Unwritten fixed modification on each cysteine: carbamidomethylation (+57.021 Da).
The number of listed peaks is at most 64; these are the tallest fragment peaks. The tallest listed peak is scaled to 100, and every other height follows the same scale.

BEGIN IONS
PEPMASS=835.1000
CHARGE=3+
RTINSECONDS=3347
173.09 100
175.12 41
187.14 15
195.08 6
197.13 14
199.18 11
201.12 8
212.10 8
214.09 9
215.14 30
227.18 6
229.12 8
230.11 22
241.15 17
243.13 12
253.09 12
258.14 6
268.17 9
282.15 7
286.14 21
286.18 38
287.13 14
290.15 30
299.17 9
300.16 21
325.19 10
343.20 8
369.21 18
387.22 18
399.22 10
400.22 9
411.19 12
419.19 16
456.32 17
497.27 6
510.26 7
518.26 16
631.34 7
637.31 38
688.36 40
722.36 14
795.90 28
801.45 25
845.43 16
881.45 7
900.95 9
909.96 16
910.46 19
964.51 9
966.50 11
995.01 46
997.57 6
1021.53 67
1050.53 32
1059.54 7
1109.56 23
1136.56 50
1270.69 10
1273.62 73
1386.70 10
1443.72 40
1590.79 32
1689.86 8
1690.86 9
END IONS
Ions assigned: y1 +R = 175.12 | y2 +D = 290.15 | y3 +E = 419.19 | y4 +V = 518.26 | y5 +L = 631.34 | y6 +G = 688.36 | y7 +L = 801.45 | y8 +Y = 964.51 | y9 +G = 1021.53 | y10 +D = 1136.56 | y11 +H = 1273.62 | y11(2+) = 637.31 | y12 +I = 1386.70 | y13 +G = 1443.72 | y13(2+) = 722.36 | y14 +F = 1590.79 | y14(2+) = 795.90 | y15 +V = 1689.86 | y15(2+) = 845.43 | y16(2+) +E = 909.96 | y17(2+) +L = 966.50 | y18(2+) +G = 995.01 | y20(2+) +TQ = 1109.56 | b2 +TA = 173.09 | b3 +L = 286.18 | b4 +T = 387.22 | y16-H2O(2+) = 900.95 | y19-NH3(2+) = 1050.53 | b3-H2O = 268.17 | b4-H2O = 369.21 | b5-H2O = 497.27 | int. LT-CO = 187.14 | int. LT-H2O = 197.13 | int. EV-CO = 201.12 | int. TQ-H2O = 212.10 | int. LT = 215.14 | int. EV = 229.12 | int. TQ = 230.11 | int. LE = 243.13 | int. HD = 253.09 | int. GLE-H2O = 282.15 | int. TQG = 287.13 | int. QGL = 299.17 | int. GLE = 300.16 | int. LTQ-H2O = 325.19 | int. LTQ = 343.20 | int. GLEV = 399.22 | int. LTQG = 400.22 | y16(2+) iso1 = 910.46 | y15 iso1 = 1690.86
Likeliest peptide: TALTQGLEVFGIHDGYLGLVEDR
Chance of being right: 99%
Elemental formula: C112H175N29O36; Monoisotopic mass: 2502.2755 Da; Mass error: +1.1 ppm; Share of listed intensity explained: 89%; Backbone bonds with an ion: 21 of 22; Protein's organism: Aliivibrio salmonicida; Residues whose order the peaks leave open: T1-A2

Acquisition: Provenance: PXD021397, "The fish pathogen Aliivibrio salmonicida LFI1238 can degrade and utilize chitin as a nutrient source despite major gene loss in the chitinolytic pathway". This sample is of Aliivibrio salmonicida LFI1238 origin. Conditions of this sample: strain: LFI1238; medium: minimal medium with 1% beta-chitin as sole carbon source; time: mid-exponential phase. Protein digestion was performed with trypsin. MS/MS on Q Exactive, fragmentation by HCD.